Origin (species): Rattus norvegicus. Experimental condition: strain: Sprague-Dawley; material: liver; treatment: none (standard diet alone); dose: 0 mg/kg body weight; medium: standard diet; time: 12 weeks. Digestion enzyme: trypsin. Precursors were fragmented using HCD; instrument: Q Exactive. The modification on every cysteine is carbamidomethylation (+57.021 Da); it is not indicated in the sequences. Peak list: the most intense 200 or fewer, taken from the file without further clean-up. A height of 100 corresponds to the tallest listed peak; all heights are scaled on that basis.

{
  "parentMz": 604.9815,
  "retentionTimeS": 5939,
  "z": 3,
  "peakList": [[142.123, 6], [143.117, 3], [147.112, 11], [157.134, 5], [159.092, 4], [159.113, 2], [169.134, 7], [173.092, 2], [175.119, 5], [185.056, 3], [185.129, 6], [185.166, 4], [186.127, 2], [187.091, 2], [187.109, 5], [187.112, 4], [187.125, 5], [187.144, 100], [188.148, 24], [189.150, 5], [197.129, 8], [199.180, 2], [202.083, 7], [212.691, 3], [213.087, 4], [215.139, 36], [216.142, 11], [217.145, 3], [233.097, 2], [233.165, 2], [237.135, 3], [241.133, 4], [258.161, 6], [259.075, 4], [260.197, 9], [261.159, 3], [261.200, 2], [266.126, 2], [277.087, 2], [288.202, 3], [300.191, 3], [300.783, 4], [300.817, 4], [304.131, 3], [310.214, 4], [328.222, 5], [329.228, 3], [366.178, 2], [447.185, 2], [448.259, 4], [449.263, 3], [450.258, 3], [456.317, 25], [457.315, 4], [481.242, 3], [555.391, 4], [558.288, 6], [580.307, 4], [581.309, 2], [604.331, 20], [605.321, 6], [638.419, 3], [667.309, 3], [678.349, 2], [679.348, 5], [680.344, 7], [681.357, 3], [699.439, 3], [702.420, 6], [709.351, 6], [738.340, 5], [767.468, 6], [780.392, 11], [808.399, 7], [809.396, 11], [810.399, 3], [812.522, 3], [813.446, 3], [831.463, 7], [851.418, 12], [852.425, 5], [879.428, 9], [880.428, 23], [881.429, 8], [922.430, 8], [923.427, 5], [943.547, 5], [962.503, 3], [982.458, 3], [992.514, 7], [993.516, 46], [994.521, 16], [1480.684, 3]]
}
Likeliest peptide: ITEHVEAAMEM(ox)VPVLK (confidence 99%)
Monoisotopic mass: 1811.9161 Da; Bond coverage: 12 of 15; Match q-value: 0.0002; Species: Rattus norvegicus; Order not shown by the fragments: I1-T2, E3-H4, P13-V14
Annotated peaks: [(147.112, "y1"), (187.144, "a2"), (188.148, "a2 isotope"), (189.150, "a2 2nd isotope"), (197.129, "b2-H2O"), (215.139, "b2"), (216.142, "b2 isotope"), (217.145, "b2 2nd isotope"), (237.135, "internal HV"), (259.075, "internal EM(ox)-H2O"), (260.197, "y2"), (261.200, "y2 isotope"), (277.087, "internal EM(ox)"), (310.214, "internal PVL"), (366.178, "internal EHV"), (456.317, "y4"), (481.242, "b4"), (555.391, "y5"), (580.307, "b5"), (581.309, "b5 isotope"), (638.419, "y6-CH4SO"), (681.357, "a6"), (702.420, "y6"), (709.351, "b6"), (767.468, "y7-CH4SO"), (780.392, "b7"), (813.446, "y7-H2O"), (831.463, "y7"), (851.418, "b8"), (852.425, "b8 isotope"), (962.503, "y8"), (982.458, "b9")]